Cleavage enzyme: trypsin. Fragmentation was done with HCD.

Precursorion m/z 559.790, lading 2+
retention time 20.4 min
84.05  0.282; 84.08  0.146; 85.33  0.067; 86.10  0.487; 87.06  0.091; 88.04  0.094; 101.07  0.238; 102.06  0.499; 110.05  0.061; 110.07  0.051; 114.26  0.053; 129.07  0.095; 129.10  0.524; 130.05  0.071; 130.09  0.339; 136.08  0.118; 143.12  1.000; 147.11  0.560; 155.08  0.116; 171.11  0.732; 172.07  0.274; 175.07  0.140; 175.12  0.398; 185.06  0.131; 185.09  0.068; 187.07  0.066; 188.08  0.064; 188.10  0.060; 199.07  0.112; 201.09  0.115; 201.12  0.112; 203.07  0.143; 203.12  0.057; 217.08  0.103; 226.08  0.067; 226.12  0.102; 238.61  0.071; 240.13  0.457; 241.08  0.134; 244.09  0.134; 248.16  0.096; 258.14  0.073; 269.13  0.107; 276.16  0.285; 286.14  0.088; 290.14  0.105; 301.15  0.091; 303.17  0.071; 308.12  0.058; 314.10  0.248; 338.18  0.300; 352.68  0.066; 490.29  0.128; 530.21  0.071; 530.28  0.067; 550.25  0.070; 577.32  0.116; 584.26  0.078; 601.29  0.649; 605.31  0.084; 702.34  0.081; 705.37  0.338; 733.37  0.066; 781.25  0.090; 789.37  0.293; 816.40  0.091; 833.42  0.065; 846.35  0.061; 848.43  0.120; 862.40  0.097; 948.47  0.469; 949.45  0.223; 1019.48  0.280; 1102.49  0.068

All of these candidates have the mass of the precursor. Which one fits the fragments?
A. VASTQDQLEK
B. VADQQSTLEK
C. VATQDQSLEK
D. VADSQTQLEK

Selected: B, VADQQSTLEK.

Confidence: 99%
Identified fragments:
* 143.12 = a2
* 171.11 = b2
* 147.11 = y1
* 129.10 = y1-H2O
* 102.06 = imm E
* 86.10 = imm L/I
* 948.47 = y8
* 130.09 = y1-NH3
* 705.37 = y6
* 276.16 = y2
* 84.05 = imm E-H2O
* 1019.48 = y9
* 101.07 = imm Q
* 84.08 = imm K-NH3
* 490.29 = y4
* 577.32 = y5
* 88.04 = imm D
* 816.40 = y7-NH3
* 286.14 = b3
* 258.14 = a3
* 833.42 = y7